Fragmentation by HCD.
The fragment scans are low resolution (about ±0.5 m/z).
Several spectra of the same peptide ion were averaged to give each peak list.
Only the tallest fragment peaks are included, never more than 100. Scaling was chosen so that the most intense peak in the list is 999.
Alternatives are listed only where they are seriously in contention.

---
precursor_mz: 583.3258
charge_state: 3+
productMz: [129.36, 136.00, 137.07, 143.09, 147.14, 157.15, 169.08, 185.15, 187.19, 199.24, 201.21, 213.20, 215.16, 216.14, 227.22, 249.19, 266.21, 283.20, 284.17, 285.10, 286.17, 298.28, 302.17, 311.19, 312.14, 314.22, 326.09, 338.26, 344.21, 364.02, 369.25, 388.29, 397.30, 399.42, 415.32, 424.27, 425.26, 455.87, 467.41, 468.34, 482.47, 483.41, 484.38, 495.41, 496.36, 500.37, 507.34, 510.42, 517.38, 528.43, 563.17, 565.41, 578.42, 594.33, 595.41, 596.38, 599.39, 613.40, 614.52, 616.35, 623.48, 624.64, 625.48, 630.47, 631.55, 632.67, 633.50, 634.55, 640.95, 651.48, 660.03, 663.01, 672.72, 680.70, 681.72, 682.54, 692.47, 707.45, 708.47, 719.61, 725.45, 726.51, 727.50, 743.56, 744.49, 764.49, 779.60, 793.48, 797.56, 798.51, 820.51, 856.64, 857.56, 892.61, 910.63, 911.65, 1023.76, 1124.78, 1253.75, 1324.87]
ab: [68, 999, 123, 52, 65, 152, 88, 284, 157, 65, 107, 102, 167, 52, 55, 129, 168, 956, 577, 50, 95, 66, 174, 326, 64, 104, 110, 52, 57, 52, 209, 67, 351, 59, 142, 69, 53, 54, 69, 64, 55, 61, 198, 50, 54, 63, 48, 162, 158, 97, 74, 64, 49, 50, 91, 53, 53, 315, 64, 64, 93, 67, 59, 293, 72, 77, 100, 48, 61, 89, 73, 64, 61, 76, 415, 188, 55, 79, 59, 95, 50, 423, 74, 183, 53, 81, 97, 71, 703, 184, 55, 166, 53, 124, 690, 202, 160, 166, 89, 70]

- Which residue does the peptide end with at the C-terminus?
  K = lysine.

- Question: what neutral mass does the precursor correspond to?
  1746.956 Da, where the mass equals 3 times (m/z − 1.00728).

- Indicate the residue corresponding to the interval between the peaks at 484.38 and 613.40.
  Observed 129.02, residue mass 129.04, matched to glutamate (E).

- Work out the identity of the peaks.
    147.14 y1
  397.30 y3
  199.24 y3++
  484.38 y4
  613.40 y5
  726.51 y6
  797.56 y7
  399.42 y7++
  910.63 y8
  455.87 y8++
  1023.76 y9
  1124.78 y10
  563.17 y10++
  1253.75 y11
  1324.87 y12
  663.01 y12++
  719.61 y13++
  311.19 b2
  424.27 b3
  495.41 b4
  725.45 b6
  266.21 y2-H2O
  595.41 y5-H2O
  892.61 y8-H2O
  707.45 b6-H2O
  820.51 b7-H2O
  283.20 a2
  136.00 immonium Y
  614.52 y5 isotope
  727.50 y6 isotope
  798.51 y7 isotope
  911.65 y8 isotope

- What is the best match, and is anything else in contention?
  FYIAETILAIESIHK, confident